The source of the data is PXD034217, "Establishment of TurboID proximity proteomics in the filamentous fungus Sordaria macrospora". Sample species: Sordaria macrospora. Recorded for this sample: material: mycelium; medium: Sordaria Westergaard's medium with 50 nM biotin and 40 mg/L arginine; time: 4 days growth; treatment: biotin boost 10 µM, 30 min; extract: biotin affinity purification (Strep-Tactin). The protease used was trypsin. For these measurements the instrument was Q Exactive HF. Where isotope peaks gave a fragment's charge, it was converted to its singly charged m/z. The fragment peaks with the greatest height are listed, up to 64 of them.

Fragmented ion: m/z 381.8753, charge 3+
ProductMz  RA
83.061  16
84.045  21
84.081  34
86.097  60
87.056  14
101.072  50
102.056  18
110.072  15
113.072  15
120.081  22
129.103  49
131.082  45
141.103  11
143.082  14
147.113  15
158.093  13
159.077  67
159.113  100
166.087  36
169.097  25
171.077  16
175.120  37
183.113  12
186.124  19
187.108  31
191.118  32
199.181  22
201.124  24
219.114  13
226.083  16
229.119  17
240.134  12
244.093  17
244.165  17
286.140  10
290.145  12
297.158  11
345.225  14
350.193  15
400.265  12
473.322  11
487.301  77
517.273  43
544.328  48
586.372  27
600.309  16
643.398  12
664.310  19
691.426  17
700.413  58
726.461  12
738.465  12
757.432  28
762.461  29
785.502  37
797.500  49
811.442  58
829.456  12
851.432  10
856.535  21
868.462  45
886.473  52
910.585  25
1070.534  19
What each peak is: 84.081 K-17 immonium, 87.056 N immonium, 129.103 y1-18, 131.082 a2, 147.113 y1, 159.077 b2, 240.134 b3-18, 244.165 y2, 400.265 y3, 487.301 y4, 586.372 y5, 700.413 y6, 868.462 y7-18, 886.473 y7
Shortlist:
* ASVE[+57.0215]NVSRPK (prob. 70%)
Neutral mass: 1142.604 Da